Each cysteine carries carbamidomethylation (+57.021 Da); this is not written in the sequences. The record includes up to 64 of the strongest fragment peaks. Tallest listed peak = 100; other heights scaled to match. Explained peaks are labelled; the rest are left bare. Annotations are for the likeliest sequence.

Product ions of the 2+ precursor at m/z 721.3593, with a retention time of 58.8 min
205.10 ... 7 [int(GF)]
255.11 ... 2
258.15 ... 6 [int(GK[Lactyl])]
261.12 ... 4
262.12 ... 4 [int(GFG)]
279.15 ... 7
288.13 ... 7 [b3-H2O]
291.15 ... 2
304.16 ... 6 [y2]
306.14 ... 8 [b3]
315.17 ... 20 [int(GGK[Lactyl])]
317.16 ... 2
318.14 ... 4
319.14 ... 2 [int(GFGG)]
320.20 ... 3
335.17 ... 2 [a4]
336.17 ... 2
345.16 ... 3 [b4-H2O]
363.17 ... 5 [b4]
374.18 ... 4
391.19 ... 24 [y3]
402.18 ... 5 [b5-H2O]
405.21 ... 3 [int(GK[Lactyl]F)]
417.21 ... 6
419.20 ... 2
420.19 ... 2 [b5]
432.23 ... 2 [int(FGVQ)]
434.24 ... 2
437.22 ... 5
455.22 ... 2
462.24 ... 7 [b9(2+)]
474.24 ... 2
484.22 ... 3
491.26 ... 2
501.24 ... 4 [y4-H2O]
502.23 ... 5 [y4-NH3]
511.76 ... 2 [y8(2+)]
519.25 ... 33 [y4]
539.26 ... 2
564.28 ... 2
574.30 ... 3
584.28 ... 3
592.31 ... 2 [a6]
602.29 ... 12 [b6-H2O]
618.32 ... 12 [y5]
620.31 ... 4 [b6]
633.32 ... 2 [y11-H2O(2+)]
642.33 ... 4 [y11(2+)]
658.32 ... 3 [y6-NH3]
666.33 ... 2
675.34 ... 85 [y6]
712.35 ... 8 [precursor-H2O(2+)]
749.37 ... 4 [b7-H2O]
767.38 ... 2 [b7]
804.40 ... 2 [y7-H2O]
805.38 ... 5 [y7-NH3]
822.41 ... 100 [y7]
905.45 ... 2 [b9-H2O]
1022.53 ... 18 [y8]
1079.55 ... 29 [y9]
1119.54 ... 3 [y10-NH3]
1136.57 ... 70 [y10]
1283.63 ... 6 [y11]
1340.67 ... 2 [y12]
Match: TGFGGK[Lactyl]FGVQSER
Posterior probability: 75%
Close rivals: none in contention
Observed mass: 1440.704 Da

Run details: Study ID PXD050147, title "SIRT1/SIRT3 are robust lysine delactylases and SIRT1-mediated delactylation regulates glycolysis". This sample is of Homo sapiens origin. Sample conditions: strain: HepG2; material: cells; health: hepatoblastoma; genotype: SIRT1 knockout; extract: lysine lactylation peptide enrichment (pan anti-Kla). Cleavage enzyme: trypsin. Instrument used: Q Exactive HF. Fragmentation used: HCD.